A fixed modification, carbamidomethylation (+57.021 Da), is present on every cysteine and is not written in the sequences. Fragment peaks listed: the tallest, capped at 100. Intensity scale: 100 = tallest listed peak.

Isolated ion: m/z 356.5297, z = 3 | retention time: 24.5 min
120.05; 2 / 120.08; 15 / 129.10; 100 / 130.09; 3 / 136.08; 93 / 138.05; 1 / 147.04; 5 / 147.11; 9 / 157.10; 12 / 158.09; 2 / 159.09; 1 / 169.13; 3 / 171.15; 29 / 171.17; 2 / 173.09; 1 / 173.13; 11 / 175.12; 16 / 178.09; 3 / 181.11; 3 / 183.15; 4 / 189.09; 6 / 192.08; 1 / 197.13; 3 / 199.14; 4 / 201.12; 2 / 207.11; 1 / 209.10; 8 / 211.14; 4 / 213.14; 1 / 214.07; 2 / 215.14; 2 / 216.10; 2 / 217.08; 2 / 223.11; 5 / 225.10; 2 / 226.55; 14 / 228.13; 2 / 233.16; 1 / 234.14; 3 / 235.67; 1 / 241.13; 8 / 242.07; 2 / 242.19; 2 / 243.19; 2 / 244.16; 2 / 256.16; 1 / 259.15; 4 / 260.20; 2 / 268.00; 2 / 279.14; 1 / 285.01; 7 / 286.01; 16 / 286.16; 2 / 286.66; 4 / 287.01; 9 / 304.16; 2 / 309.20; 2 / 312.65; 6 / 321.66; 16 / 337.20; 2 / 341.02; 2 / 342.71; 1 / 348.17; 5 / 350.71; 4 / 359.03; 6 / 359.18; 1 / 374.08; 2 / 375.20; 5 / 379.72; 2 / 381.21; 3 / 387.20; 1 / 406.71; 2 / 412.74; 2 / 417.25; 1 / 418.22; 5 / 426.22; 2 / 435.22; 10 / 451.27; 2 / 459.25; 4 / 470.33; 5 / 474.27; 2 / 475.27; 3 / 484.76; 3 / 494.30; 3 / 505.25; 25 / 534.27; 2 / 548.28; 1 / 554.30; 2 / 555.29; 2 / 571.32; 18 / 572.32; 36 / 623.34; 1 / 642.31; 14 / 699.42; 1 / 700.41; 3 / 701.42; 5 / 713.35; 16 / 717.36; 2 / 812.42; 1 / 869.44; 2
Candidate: VVGVAHSGWR
Certainty: 99%
Modifications: none
Formula: C48H74N16O12
Monoisotopic mass: 1066.5672 Da
Precursor mass error: +0.1 ppm
Share of listed intensity explained: 24%
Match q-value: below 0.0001
From protein: Purine nucleoside phosphorylase (Ferpe_0535, H9UAY0)
Measured neutral mass: 1066.567 Da
Order taken from the database: G8-W9
Explained peaks:
171.15 a2
505.25 y4
713.35 y6
321.66 y5^2
175.12 y1
642.31 y5
435.22 y8^2
312.65 y5-H2O^2
418.22 y3
348.17 y6-H2O^2
199.14 b2
484.76 y9^2
158.09 y1-NH3
426.22 y8-H2O^2
869.44 y8
406.71 y7^2
228.13 internal GVA
256.16 b3
159.09 Imm-W

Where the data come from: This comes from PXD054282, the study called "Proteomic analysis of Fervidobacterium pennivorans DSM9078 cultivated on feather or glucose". Taxon: Fervidobacterium pennivorans DSM 9078. Sample details: strain: DSM 9078; genome: CP003260. Proteins were digested with trypsin. Note that the instrument was Orbitrap Exploris 480.